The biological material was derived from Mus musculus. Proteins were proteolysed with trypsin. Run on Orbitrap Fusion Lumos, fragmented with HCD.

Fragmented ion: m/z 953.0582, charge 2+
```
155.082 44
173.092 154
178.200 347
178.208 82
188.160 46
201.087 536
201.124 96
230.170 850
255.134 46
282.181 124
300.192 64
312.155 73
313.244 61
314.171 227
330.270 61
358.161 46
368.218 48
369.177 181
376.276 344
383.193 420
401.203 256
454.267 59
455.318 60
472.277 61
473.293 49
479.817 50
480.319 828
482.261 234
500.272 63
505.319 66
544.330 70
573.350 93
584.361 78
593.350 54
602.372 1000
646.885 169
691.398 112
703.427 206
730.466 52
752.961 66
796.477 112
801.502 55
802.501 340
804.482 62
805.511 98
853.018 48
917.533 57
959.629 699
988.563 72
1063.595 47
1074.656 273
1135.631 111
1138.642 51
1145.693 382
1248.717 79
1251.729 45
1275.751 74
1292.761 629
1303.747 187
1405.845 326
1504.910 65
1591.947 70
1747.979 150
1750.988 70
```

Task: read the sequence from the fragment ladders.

With a charge of 2+, the precursor at m/z 953.0582 amounts to 1904.102 Da as a neutral molecule.

For the y series, read from the C-terminus and start from water plus a proton (19.018):
y1 376.276: +357.258 = K(+229.16)
y2 505.319: +129.043 = E
y3 602.372: +97.053 = P
y4 959.629: +357.257 = K(+229.16)
y5 1074.656: +115.027 = D
y6 1145.693: +71.037 = A
y7 1292.761: +147.068 = F
y8 1405.845: +113.084 = L/I
y9 1504.910: +99.065 = V
y10 1591.947: +87.037 = S
Going from the last y ion to the whole peptide (MH+): 313.16 = a gap (residues unknown)

b ions, from the N-terminus, starting at a proton (1.007):
b2 201.087: +200.080 = a mass that would fit A + E
b3 314.171: +113.084 = L/I
b4 401.203: +87.032 = S
b5 500.272: +99.069 = V
b 1303.747: +803.475 = a gap (residues unknown)
Beyond the last b ion, up to the whole peptide (MH+, less water): 583.35 = a gap (residues unknown)

Reading, N- to C-terminus: <gap 200.080>LSVLFADK(tmt)PEK(tmt) (unresolved stretches are given as masses). Read L as L or I.

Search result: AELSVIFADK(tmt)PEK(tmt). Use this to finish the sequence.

- AE: calculated 200.080, observed 200.080
Its calculated mass is 1904.102 Da, and the precursor gives 1904.102.

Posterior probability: 99%
Labelled peaks:
602.372	y3
230.170	intact tag
959.629	y4
1292.761	y7
201.087	b2
383.193	b4-H2O
1145.693	y6
376.276	y1
1405.845	y8
1074.656	y5
401.203	b4
482.261	b5-H2O
314.171	b3
703.427	y8++
1303.747	b10
646.885	y7++
173.092	a2
282.181	internal LSV-H2O
691.398	internal FADK(tmt)
796.477	y10++
201.124	internal LS
573.350	y6++
584.361	y3-H2O
1275.751	a10
1591.947	y10
544.330	internal ADK(tmt)
752.961	y9++
505.319	y2
1504.910	y9
300.192	internal LSV
500.272	b5
472.277	a5
455.318	internal K(tmt)P
917.533	y12++
473.293	internal DK(tmt)
853.018	y11++